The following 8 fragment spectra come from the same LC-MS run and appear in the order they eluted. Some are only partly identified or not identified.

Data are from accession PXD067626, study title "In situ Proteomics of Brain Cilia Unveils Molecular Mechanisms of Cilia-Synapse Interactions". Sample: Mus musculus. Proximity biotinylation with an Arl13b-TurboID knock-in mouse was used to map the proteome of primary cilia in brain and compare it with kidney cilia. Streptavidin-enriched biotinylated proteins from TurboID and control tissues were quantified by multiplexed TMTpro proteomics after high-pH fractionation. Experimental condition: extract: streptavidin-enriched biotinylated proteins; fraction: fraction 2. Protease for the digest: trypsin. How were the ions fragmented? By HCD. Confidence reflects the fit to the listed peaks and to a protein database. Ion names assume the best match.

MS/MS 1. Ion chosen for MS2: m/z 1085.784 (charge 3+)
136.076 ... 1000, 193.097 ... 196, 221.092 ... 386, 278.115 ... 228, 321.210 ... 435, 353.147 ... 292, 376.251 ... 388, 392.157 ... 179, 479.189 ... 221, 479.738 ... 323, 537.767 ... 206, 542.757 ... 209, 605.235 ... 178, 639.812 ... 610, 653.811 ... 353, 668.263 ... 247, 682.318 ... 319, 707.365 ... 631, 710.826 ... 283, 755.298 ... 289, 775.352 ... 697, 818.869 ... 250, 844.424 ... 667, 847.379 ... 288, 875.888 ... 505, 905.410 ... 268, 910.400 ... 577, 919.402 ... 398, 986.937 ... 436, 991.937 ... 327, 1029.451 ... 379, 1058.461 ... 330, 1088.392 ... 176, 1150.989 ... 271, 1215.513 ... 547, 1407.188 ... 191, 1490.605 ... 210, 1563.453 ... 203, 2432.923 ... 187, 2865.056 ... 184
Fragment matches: 353.147 = y4; 668.263 = y9; 755.298 = y10 +S; 707.365 = b6; 844.424 = b7 +H; 479.738 = b9++ +GG; 653.811 = b13++; 682.318 = b14++ +G; 710.826 = b15++ +G; 775.352 = b16++ +E; 818.869 = b17++ +S; 847.379 = b18++ +G; 875.888 = b19++ +G; 919.402 = b20++ +S; 1029.451 = b22++ +YG; 1150.989 = b25++ +GGE; 1215.513 = b26++ +E; 542.757 = b11-H2O++; 910.400 = b20-H2O++; 991.937 = b21-H2O++; 193.097 = internal-YG-CO; 221.092 = internal-YG; 278.115 = internal-YGG; 136.076 = imm. Y
Leading candidate: [+304.2071]-GGSGGSHGGGSGFGGESGGSYGGGEEASGSGGGYGGG
Estimated confidence: good
Could also be: none

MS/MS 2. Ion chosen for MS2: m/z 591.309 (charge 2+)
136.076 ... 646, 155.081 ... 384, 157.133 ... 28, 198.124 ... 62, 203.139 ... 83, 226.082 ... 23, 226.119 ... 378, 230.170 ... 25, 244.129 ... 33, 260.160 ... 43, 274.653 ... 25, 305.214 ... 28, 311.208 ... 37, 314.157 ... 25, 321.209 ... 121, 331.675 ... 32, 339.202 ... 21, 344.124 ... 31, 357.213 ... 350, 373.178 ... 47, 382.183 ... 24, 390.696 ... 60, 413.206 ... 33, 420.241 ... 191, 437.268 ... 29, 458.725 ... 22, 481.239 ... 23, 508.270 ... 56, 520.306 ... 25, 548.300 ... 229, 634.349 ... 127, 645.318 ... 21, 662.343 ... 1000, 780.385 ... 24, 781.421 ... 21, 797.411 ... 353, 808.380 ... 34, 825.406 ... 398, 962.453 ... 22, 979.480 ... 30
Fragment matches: 203.139 = y2 +AI; 260.160 = y3 +G; 357.213 = y4 +P; 420.241 = b1 +[+304.2071]-D; 548.300 = b2 +Q; 662.343 = b3 +N; 825.406 = b4 +Y; 979.480 = b6 +PG; 339.202 = y4-H2O; 645.318 = b3-NH3; 808.380 = b4-NH3; 962.453 = b6-NH3; 520.306 = a2; 634.349 = a3; 797.411 = a4; 155.081 = internal-PG; 226.119 = internal-PGA; 136.076 = imm. Y; 305.214 = tag ion
Leading candidate: [+304.2071]-DQNYPGAI
Estimated confidence: firm
Could also be: none

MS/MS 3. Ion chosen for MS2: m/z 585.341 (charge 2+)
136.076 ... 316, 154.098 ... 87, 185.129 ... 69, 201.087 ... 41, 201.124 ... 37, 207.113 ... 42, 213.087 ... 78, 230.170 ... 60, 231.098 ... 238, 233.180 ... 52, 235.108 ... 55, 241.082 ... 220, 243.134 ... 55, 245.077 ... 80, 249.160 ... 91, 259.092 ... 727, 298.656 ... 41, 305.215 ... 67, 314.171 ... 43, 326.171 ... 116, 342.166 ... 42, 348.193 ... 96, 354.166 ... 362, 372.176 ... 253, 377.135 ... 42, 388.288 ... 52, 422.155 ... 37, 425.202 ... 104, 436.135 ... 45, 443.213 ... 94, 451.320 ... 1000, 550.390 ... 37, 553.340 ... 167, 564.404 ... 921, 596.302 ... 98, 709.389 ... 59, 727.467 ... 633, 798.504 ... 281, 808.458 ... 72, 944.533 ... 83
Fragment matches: 451.320 = y1 +K[+304.2071]; 564.404 = y2 +L; 727.467 = y3 +Y; 798.504 = y4 +A; 259.092 = b2 +EE; 372.176 = b3 +L; 443.213 = b4 +A; 241.082 = b2-H2O; 354.166 = b3-H2O; 425.202 = b4-H2O; 231.098 = a2; 185.129 = internal-LA; 207.113 = internal-AY-CO; 235.108 = internal-AY; 243.134 = internal-EL; 314.171 = internal-ELA; 348.193 = internal-LAY; 136.076 = imm. Y; 305.215 = tag ion
Leading candidate: EELAYLK[+304.2071]
Estimated confidence: firm
Could also be: none

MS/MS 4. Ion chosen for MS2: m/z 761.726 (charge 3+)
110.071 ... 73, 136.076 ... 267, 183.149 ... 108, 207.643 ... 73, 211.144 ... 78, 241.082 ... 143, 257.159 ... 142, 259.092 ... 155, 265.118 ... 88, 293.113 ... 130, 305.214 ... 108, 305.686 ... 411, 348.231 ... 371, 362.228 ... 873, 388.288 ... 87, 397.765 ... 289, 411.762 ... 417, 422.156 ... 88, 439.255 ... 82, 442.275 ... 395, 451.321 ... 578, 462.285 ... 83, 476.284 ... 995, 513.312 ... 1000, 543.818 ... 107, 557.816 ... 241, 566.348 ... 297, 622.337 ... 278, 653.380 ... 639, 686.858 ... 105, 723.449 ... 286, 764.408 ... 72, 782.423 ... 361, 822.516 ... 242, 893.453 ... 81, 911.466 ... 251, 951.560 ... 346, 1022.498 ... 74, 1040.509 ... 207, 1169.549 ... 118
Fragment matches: no assignments
Leading candidate: unidentified

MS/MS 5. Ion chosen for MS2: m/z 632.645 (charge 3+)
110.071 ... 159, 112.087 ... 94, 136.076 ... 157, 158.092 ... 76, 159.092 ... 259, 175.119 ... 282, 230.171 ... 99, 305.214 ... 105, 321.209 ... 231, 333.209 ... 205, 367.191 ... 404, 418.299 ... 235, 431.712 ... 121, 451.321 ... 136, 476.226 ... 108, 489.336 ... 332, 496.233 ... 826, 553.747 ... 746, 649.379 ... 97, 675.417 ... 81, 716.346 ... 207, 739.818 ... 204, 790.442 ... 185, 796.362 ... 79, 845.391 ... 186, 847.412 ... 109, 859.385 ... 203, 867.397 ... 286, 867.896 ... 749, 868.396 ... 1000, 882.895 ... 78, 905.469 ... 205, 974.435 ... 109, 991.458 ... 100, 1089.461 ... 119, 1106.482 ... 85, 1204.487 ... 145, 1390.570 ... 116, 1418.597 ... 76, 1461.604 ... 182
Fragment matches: 175.119 = y1 +R; 476.226 = y4 +D[-18.0106]GF; 367.191 = y6++ +TR; 431.712 = y7++ +E; 991.458 = y8 +E; 496.233 = y8++; 1106.482 = y9 +D; 553.747 = y9++; 739.818 = y12++ +AWD; 418.299 = b1 +[+304.2071]-I; 489.336 = b2 +A; 675.417 = b3 +W; 790.442 = b4 +D; 905.469 = b5 +D; 158.092 = y1-NH3; 716.346 = y6-NH3; 845.391 = y7-NH3; 974.435 = y8-NH3; 1089.461 = y9-NH3; 1204.487 = y10-NH3; 1390.570 = y11-NH3; 1461.604 = y12-NH3; 112.087 = imm. R-NH3; 159.092 = imm. W; 305.214 = tag ion
Leading candidate: [+304.2071]-IAWDDEETRD[-18.0106]GFR
Estimated confidence: fair
Could also be: [+304.2071]-IAWDDEET[-18.0106]RDGFR [speculative]
Same sequence; the site is what is uncertain.

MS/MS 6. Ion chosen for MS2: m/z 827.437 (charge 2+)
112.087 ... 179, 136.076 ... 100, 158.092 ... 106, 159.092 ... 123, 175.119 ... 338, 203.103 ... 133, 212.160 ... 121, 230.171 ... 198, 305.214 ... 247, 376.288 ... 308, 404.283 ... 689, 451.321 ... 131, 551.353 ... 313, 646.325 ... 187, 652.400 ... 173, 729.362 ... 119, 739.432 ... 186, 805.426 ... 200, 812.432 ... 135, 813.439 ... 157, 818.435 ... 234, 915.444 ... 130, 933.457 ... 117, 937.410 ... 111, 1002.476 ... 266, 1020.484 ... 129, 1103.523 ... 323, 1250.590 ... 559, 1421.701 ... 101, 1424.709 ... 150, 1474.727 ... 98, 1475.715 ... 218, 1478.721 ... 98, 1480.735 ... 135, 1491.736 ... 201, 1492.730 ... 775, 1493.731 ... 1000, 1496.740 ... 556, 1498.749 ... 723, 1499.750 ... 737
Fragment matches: 175.119 = y1 +R; 646.325 = y8; 729.362 = y9 +T[-18.0106]; 915.444 = y10 +W; 1002.476 = y11 +S; 1103.523 = y12 +T; 1250.590 = y13 +F; 404.283 = b1 +[+304.2071]-V; 551.353 = b2 +F; 652.400 = b3 +T; 739.432 = b4 +S; 158.092 = y1-NH3; 376.288 = a1; 818.435 = p-H2O++; 112.087 = imm. R-NH3; 159.092 = imm. W; 305.214 = tag ion
Leading candidate: [+304.2071]-VFTSWT[-18.0106]GGGAAASR
Estimated confidence: tentative
Could also be: none

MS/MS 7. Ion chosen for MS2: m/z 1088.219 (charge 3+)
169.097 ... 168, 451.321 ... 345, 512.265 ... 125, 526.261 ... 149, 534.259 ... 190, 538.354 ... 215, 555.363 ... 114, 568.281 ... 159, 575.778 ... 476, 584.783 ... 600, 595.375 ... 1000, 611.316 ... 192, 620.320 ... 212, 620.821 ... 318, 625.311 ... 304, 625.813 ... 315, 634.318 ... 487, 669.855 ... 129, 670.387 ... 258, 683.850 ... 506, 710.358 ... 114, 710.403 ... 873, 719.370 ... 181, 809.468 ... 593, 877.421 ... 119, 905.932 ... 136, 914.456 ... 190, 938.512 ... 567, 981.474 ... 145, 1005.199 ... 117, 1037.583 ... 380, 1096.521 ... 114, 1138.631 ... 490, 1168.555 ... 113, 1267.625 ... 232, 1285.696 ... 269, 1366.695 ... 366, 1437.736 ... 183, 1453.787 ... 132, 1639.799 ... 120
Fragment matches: 451.321 = y1 +K[+304.2071]; 538.354 = y2 +S; 595.375 = y3 +G; 710.403 = y4 +D; 809.468 = y5 +V; 938.512 = y6 +E; 1037.583 = y7 +V; 1138.631 = y8 +T; 1285.696 = y9 +F; 1453.787 = y11 +PA; 555.363 = b2 +[+304.2071]-LH; 670.387 = b3 +D; 914.456 = b5 +ED; 534.259 = b6++ +H[+15.9949]; 1168.555 = b7 +T; 584.783 = b7++; 1267.625 = b8 +V; 634.318 = b8++; 1366.695 = b9 +V; 683.850 = b9++; 1437.736 = b10 +A; 719.370 = b10++; 575.778 = b7-H2O++; 625.311 = b8-H2O++; 710.358 = b10-H2O++; 169.097 = internal-PA; 625.813 = b8-H2O++ M+1
Leading candidate: [+304.2071]-LHDEDH[+15.9949]TVVASNNGPAFTVEVDGSK[+304.2071]
Estimated confidence: fair
Could also be: none

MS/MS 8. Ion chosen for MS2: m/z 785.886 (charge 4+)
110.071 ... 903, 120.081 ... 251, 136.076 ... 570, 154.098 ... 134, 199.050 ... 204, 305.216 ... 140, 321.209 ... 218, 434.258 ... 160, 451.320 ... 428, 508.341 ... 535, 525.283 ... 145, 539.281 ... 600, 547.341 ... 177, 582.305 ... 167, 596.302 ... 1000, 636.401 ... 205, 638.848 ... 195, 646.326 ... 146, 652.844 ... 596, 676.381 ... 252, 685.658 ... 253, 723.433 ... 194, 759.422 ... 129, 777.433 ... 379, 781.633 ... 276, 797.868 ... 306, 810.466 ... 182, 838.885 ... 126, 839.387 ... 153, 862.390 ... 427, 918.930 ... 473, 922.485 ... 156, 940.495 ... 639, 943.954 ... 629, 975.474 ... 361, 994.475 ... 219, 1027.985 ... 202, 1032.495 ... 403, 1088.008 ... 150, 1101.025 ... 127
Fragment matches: 451.320 = y1 +K[+304.2071]; 508.341 = y2 +G; 636.401 = y4 +GA; 723.433 = y5 +S; 810.466 = y6 +S; 797.868 = y13++; 862.390 = y14++ +E; 918.930 = y15++ +L; 975.474 = y16++ +L; 1032.495 = y17++ +N; 1101.025 = y18++ +H; 434.258 = b1 +[+304.2071]-E; 547.341 = b2 +I; 676.381 = b3 +E; 777.433 = b4 +T; 940.495 = b5 +Y; 539.281 = b6++ +H; 596.302 = b7++ +N; 652.844 = b8++ +L; 1027.985 = b15++; 759.422 = b4-H2O; 922.485 = b5-H2O; 781.633 = p-NH3++++; 110.071 = imm. H; 120.081 = imm. F; 136.076 = imm. Y; 305.216 = tag ion
Leading candidate: [+304.2071]-EIETYHNLLEGGQEDFESSGAGK[+304.2071] plus a sodium ion in place of a proton (+21.982 Da), site not determined
Estimated confidence: good
Could also be: none